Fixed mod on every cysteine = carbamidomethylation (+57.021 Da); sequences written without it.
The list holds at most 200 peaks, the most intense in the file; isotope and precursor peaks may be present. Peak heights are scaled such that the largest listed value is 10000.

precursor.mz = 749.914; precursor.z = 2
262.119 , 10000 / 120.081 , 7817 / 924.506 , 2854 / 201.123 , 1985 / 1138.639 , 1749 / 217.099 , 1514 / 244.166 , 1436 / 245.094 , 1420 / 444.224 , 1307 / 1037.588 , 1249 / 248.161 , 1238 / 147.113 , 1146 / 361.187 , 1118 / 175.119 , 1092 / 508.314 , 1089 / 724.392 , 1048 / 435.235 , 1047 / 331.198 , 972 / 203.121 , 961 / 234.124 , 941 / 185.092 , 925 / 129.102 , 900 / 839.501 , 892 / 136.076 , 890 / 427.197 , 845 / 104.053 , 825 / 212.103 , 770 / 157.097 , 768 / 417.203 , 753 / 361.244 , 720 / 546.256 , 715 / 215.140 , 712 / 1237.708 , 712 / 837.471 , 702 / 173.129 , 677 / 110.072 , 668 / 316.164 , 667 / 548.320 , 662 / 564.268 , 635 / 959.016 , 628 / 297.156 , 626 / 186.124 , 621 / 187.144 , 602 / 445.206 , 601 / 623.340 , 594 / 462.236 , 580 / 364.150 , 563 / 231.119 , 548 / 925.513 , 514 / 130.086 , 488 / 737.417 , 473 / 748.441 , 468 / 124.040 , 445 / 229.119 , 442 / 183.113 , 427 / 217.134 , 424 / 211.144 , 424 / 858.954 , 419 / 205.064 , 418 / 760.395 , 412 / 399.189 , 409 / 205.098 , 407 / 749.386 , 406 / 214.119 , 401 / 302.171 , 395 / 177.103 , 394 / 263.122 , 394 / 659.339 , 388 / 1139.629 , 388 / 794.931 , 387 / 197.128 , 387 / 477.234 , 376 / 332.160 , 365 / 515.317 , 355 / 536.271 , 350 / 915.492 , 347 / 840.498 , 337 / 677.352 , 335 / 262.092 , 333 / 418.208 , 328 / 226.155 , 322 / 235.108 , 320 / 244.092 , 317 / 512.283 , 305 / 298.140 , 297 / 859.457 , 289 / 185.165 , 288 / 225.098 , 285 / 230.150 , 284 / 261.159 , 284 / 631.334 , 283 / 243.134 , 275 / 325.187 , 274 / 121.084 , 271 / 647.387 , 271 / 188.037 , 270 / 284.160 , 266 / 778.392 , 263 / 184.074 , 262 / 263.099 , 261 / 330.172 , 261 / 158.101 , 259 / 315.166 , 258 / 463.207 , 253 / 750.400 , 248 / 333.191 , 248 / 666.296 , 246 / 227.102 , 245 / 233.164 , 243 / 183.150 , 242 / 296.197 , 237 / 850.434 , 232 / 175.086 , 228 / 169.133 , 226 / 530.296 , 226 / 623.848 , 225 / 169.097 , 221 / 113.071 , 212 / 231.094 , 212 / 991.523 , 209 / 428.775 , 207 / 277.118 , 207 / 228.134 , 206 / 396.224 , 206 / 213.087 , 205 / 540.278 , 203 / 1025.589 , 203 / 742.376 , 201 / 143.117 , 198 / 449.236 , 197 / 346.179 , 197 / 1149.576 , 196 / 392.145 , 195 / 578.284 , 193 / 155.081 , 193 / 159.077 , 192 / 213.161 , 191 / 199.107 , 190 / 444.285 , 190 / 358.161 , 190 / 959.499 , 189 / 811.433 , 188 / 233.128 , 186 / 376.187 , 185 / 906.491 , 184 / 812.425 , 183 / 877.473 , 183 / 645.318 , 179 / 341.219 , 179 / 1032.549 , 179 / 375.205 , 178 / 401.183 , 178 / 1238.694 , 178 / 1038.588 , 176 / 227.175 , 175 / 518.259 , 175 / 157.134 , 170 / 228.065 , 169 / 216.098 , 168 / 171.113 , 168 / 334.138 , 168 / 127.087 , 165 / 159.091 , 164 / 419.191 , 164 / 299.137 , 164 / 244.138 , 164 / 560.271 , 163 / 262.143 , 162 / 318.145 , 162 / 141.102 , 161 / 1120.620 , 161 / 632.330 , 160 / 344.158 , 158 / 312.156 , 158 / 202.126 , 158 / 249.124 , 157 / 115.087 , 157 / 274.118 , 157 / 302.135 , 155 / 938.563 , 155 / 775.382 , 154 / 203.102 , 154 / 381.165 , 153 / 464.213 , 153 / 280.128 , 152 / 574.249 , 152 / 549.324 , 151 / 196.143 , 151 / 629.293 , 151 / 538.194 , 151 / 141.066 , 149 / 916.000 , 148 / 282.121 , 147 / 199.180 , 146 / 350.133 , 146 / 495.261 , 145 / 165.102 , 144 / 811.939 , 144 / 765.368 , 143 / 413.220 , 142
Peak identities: 147.113 y1; 248.161 y2; 361.244 y3; 508.314 y4; 623.340 y5; 724.392 y6; 837.471 y7; 924.506 y8; 1037.588 y9; 1138.639 y10; 1237.708 y11; 262.119 b2; 361.187 b3; 462.236 b4; 129.102 y1-H2O; 130.086 y1-NH3; 230.150 y2-H2O; 906.491 y8-H2O; 1120.620 y10-H2O; 245.094 b2-NH3; 344.158 b3-NH3; 444.224 b4-H2O; 445.206 b4-NH3; 234.124 a2; 333.191 a3; 173.129 int. VT-CO; 183.113 int. VT-H2O; 186.124 int. NV-CO; 187.144 int. TI-CO; 197.128 int. TI-H2O; 201.123 int. VT; 214.119 int. NV; 215.140 int. TI; 233.164 int. FI-CO; 261.159 int. FI; 284.160 int. TIS-H2O; 297.156 int. NVT-H2O; 302.171 int. TIS; 315.166 int. NVT; 364.150 int. TDF; 376.187 int. DFI; 477.234 int. LTDF; 120.081 imm. F; 121.084 imm. F M+1; 202.126 int. VT M+1; 263.122 b2 M+1; 925.513 y8 M+1; 1038.588 y9 M+1
Best hit: FNVTISLTDFITK, 99%
Modifications: none
Elemental formula: C70H111N15O21
Calculated monoisotopic mass: 1497.8079 Da
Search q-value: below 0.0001
Protein match: Lysine--tRNA ligase (kars-1, Q22099)
Location: 79-91
Precursor neutral mass: 1497.813 Da
Stretches of unproven order: F1-N2

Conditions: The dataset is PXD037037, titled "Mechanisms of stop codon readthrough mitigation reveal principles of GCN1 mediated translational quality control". Species listed for the study: Caenorhabditis elegans and Homo sapiens. The proteins underwent trypsin digestion. Spectra were acquired by HCD fragmentation; the instrument was Q Exactive HF.